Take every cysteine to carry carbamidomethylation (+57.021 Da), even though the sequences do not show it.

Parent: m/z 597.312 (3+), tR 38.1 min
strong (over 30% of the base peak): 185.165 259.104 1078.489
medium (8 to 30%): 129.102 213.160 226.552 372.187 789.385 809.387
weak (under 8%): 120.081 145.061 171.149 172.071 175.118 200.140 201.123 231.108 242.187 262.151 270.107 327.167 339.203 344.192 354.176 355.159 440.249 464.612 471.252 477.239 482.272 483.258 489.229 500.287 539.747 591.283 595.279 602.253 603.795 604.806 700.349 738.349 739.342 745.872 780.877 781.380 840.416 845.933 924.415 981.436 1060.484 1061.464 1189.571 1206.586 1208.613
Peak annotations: 120.081 (Imm-F), 145.061 (SG internal), 172.071 (GN internal), 175.118 (y1), 185.165 (a2), 201.123 (IS internal), 213.160 (b2), 242.187 (LK internal), 259.104 (SGN internal), 262.151 (y2), 270.107 (PGD internal), 339.203 (b4-H2O), 372.187 (ISGN internal), 471.252 (b5), 477.239 (y4), 539.747 (y10²⁺), 591.283 (y5), 595.279 (y11-NH3²⁺), 602.253 (PGDAFN internal), 603.795 (y11²⁺), 738.349 (y6), 745.872 (y14²⁺), 780.877 (y15-NH3²⁺), 781.380 (y15-NH3²⁺ iso1), 789.385 (y15²⁺), 809.387 (y7), 845.933 (y16²⁺), 924.415 (y8), 981.436 (y9), 1060.484 (y10-H2O), 1061.464 (y10-NH3), 1078.489 (y10), 1206.586 (y11)
ID: VISGNLKPGDAFNNTSR, secure, 99%
Chemical formula: C76H124N24O26; Calculated monoisotopic mass: 1788.9119 Da; Matched intensity: 81%; Cleavages seen: 14 of 16; Protein match: Elongation factor G (SAMN02745226_00200, A0A1M7RV98); Protein positions: 314-330; Protein's organism: Fervidobacterium gondwanense; Residues the ladder does not order: G4-N5, N14-T15

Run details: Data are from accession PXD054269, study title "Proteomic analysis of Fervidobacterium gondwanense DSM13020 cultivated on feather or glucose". Taxon: Fervidobacterium gondwanense DSM 13020. Experimental condition: strain: DSM 13020; genome: CP126501. The peptides result from digestion with trypsin. The experiment used Orbitrap Exploris 480 as its mass spectrometer.